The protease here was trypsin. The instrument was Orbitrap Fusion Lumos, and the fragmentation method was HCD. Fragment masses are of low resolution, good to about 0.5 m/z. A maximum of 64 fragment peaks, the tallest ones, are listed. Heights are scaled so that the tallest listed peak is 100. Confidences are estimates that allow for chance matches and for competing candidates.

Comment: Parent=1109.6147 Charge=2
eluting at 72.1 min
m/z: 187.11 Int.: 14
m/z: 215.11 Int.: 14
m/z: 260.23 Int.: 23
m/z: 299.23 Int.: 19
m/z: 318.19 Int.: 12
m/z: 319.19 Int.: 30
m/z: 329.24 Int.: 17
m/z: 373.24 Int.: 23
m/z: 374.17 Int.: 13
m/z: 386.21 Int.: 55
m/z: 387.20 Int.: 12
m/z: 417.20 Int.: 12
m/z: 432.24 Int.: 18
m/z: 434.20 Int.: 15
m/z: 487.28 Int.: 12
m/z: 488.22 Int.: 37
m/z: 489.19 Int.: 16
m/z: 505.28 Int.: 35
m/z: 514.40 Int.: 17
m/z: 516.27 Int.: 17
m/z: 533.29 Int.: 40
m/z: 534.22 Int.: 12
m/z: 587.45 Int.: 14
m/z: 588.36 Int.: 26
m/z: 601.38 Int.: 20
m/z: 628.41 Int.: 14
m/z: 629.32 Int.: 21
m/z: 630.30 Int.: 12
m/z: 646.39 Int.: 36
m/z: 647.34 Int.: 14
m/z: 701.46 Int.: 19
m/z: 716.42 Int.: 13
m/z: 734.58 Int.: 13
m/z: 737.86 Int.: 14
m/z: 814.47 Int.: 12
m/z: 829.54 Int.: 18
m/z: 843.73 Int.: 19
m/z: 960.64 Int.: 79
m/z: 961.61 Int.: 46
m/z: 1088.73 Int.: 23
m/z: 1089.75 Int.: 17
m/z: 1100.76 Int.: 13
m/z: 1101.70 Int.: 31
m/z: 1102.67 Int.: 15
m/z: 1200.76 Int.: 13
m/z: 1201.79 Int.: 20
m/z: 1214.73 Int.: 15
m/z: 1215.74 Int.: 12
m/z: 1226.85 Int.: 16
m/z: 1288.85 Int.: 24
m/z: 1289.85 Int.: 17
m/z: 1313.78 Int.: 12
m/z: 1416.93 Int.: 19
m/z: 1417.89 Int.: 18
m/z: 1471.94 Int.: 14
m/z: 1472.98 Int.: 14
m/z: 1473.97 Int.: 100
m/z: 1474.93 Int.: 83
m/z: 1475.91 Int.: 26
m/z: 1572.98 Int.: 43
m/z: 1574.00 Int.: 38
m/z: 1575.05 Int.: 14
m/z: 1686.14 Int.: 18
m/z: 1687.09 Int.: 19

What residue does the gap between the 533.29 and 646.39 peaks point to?
The distance between the peaks is 113.10, which fits the residue mass of leucine or isoleucine (L/I), 113.08.

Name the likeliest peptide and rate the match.
DVNGFLVGGASLKPEFVDIIK
Match confidence: very strong

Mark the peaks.
y2 260.23
y3 373.24
y4 488.22
y5 587.45
y6 734.58
y8 960.64
y9 1088.73
y10 1201.79
y10++ 601.38
y11 1288.85
y13 1416.93
y14 1473.97
y15 1572.98
y16 1686.14
y16++ 843.73
b2 215.11
b3 329.24
b4 386.21
b5 533.29
b6 646.39
y6-H2O 716.42
b5-NH3 516.27
b6-H2O 628.41
b6-NH3 629.32
a2 187.11
a5 505.28
precursor-H2O++ 1100.76
b4 13C 387.20
y4 13C 489.19
b5 13C 534.22
b6 13C 647.34
y8 13C 961.61
y9 13C 1089.75
y11 13C 1289.85
y13 13C 1417.89
y14 13C 1474.93
y15 13C 1574.00
y16 13C 1687.09

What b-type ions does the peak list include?
b2, b3, b4, b5 and b6.

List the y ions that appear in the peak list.
y2, y3, y4, y5, y6, y8, y9, y10, y11, y13, y14, y15 and y16.